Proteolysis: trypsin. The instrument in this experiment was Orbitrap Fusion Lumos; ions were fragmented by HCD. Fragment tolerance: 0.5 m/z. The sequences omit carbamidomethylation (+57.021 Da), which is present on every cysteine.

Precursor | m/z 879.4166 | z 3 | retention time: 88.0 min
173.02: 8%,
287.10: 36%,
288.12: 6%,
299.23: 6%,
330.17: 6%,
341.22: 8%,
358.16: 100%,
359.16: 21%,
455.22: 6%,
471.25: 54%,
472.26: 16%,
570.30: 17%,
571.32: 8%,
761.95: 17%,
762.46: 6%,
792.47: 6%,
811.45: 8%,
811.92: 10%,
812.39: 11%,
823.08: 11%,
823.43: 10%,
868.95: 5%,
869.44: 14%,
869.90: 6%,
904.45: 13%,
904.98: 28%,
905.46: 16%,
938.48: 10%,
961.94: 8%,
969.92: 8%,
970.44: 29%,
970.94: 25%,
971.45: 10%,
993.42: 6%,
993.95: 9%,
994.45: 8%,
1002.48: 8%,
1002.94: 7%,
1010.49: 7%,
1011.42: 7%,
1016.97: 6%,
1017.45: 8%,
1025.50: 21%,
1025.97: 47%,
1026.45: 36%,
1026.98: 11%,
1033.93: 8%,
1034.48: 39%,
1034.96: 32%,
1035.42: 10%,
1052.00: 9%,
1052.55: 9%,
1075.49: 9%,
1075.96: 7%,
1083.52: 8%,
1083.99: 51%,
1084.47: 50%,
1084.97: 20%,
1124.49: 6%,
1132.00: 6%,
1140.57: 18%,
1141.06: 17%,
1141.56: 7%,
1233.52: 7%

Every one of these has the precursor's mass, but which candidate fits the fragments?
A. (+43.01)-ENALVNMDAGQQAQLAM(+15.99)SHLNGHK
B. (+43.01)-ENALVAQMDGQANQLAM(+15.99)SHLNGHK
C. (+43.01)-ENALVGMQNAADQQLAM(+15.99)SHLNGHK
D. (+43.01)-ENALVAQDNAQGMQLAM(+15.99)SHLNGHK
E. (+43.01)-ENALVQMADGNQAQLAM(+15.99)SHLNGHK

(+43.01)-ENALVQMADGNQAQLAM(+15.99)SHLNGHK, candidate E.

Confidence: 90%
Peak labels:
b1 173.02
b2 287.10
a3 330.17
y3 341.22
b3 358.16
b3 isotope 359.16
y4 455.22
b4 471.25
b4 isotope 472.26
b5 570.30
b5 isotope 571.32
y7 792.47
b7-NH3 812.39
y16++ 868.95
y17++ 904.45
y18++ 970.44
y9-NH3 993.42
y9 1010.49
b19-H2O++ 1025.97
y19++ 1033.93
b19++ 1034.96
y20++ 1083.99
y11-H2O 1233.52